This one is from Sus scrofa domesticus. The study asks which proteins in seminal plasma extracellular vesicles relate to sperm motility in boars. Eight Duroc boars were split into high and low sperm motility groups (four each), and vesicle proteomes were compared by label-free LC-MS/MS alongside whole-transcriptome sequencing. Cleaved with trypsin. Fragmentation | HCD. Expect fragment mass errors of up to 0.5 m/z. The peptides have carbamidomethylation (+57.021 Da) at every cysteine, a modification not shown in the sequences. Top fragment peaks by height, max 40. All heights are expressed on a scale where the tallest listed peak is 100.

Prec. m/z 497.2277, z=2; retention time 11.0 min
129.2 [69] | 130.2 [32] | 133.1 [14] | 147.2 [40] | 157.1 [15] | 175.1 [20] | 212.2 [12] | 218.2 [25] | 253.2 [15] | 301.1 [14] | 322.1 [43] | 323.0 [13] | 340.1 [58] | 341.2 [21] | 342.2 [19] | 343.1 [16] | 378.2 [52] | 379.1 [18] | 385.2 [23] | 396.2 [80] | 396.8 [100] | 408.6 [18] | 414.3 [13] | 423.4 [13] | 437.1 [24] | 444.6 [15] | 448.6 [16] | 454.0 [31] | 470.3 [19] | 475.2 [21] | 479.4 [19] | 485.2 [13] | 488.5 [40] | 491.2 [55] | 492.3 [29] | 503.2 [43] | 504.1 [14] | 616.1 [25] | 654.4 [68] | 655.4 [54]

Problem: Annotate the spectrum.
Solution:
y1 147.2
y2 218.2
y3 378.2
y4 491.2
y5 654.4
y6²⁺ 396.2
y7²⁺ 454.0
b3 340.1
b4 503.2
b5 616.1
y1-H2O 129.2
b3-H2O 322.1
b4-H2O 485.2
a2 175.1
a4 475.2
p-H2O²⁺ 488.5
y3 isotope 379.1
b4 isotope 504.1

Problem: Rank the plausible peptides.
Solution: SDHYICAK
Probability correct: 99%
Alternatives: none

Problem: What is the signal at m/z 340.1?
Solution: mz=340.1; ion=b3; description=the first 3 residues (SDH), charge 1+

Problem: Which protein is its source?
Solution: Beta-defensin 1 (DEFB1, Q6R953), residues 32 to 39.

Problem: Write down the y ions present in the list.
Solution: y1, y2, y3, y4, y5, y6 and y7.